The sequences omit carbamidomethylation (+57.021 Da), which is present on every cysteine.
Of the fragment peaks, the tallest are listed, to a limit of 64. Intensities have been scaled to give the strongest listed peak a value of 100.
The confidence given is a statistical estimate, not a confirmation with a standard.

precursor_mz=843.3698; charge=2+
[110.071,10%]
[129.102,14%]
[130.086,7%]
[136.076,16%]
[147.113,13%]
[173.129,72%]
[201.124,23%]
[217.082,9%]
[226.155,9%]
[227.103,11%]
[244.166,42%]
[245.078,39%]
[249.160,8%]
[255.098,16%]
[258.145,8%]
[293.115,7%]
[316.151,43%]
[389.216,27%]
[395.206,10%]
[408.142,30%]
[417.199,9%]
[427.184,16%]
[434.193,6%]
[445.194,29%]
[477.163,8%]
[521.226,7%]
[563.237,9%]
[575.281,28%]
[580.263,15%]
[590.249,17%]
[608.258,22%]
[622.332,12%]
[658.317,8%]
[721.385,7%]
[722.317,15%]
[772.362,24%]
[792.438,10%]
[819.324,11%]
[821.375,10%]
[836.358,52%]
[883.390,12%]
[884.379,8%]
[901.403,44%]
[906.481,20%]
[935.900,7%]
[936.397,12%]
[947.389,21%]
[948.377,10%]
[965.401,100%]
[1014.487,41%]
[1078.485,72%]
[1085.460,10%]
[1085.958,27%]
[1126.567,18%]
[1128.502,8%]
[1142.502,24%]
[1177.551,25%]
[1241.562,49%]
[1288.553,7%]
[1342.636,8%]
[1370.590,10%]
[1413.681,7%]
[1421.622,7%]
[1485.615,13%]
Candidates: {"SLDEYIENM[Oxidation]GENQK": "99%"}
PTMs: oxidation on M9
Molecular formula: C69H108N18O29S
Bonds covered: 10 of 13
Taxon: Pisum sativum
Neutral mass: 1684.725 Da
Order not fixed by the main ion series: S1-L2, G10-E11, N12-Q13
Fragment assignments: y1-H2O (129.10) | y1-NH3 (130.09) | immonium Y (136.08) | y1 (147.11) | a2 (173.13) | b2 (201.12) | int(DE-CO) (217.08) | int(DE) (245.08) | y2-NH3 (258.15) | int(EY) (293.12) | b3 (316.15) | y3 (389.22) | int(DEY) (408.14) | a4 (417.20) | b4-H2O (427.18) | b4 (445.19) | int(LDEY) (521.23) | y5 (575.28) | a5 (580.26) | b5-H2O (590.25) | b5 (608.26) | y6-CH4SO (658.32) | y6 (722.32) | y7-CH4SO (772.36) | y7 (836.36) | y8-CH4SO (901.40) | y8-NH3 (948.38) | y8 (965.40) | y9-CH4SO (1014.49) | y9 (1078.49) | y10-CH4SO (1177.55) | y11 (1370.59) | y12-CH4SO (1421.62) | y12 (1485.62)

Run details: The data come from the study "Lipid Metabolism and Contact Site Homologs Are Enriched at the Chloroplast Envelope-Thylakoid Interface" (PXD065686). The biological material was derived from Lathyrus oleraceus. Proteolysis was carried out with trypsin. Data acquired on Orbitrap Eclipse.